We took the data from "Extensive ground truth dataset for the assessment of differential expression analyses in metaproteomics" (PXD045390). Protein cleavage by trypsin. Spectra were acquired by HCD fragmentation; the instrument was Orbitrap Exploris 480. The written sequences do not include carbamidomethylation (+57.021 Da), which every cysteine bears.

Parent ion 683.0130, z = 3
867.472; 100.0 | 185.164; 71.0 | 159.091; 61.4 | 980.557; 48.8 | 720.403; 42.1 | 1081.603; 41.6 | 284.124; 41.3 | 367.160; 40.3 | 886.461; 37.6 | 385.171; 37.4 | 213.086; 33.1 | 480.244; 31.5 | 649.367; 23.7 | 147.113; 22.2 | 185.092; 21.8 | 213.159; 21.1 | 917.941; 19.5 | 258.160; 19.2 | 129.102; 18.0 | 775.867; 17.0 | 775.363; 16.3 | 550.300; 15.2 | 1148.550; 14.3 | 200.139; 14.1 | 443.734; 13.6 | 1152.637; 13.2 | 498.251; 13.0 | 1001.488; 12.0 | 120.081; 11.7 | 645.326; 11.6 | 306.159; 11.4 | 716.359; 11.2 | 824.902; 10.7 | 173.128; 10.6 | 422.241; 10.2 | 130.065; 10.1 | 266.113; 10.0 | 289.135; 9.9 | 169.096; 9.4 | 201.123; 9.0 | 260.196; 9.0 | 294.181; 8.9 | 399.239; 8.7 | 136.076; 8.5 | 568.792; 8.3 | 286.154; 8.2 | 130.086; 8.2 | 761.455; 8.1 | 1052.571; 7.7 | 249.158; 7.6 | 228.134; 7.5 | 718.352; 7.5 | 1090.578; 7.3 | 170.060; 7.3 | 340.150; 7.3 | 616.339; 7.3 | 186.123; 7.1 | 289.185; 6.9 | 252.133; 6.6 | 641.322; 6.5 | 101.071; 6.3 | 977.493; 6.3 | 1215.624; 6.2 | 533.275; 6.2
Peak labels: 120.081: immonium F; 129.102: y1-H2O+; 130.086: y1-NH3+; 147.113: y1+; 159.091: immonium W; 185.164: a2+; 200.139: y2-H2O+; 201.123: y2-NH3+; 213.159: b2+; 289.185: y3+; 399.239: b3+; 443.734: y9++; 718.352: y13++; 775.363: y14++; 775.867: y14++ iso1; 824.902: y15++; 886.461: y9+; 917.941: y16++; 1001.488: y10+; 1148.550: y11+
Peptide call: VIWVNTWFDPGKEADAAK
Estimated confidence: 99%
Elemental formula: C96H139N23O27; Calculated mass: 2046.0211 Da; Error: -1.9 ppm; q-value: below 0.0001; Precursor neutral mass: 2046.017 Da; Residues whose order the peaks leave open: V1-I2, T6-W7, P10-D15
Probably mixed in: DPATLFAVQQFK, 2+, precursor 682.87. Ions: 213.086: b2+; 284.124: b3+; 294.181: y2+; 385.171: b4+; 422.241: y3+; 498.251: b5+; 550.300: y4+; 645.326: b6+; 649.367: y5+; 716.359: b7+; 720.403: y6+; 867.472: y7+; 980.557: y8+; 1081.603: y9+; 1152.637: y10+